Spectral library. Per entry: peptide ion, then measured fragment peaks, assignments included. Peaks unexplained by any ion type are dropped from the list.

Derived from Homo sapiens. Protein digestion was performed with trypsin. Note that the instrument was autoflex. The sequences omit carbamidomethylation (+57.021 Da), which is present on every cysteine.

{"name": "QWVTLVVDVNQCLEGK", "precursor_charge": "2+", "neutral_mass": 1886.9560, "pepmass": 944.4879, "peak_mz": [287.148,297.136,315.141,414.209,446.269,497.250,498.239,515.254,600.349,606.286,611.311,628.336,710.384,727.411,808.482,826.478,848.391,935.475,947.450,1040.575,1062.483,1161.558,1162.562,1260.625,1261.631], "int": [178,143,341,576,111,224,185,208,227,104,654,236,296,749,109,326,438,999,143,126,494,503,549,253,287], "ion": ["a2","b2-H2O","b2","b3","y4","b4-H2O","b4-NH3","b4","a5","y5","b5-NH3","b5","b6-NH3","b6","b7-H2O","b7","y7","p-H2O²⁺","y8","b9","y9","y10","y10 13C","y11","y11 13C"]}
Match confidence: confident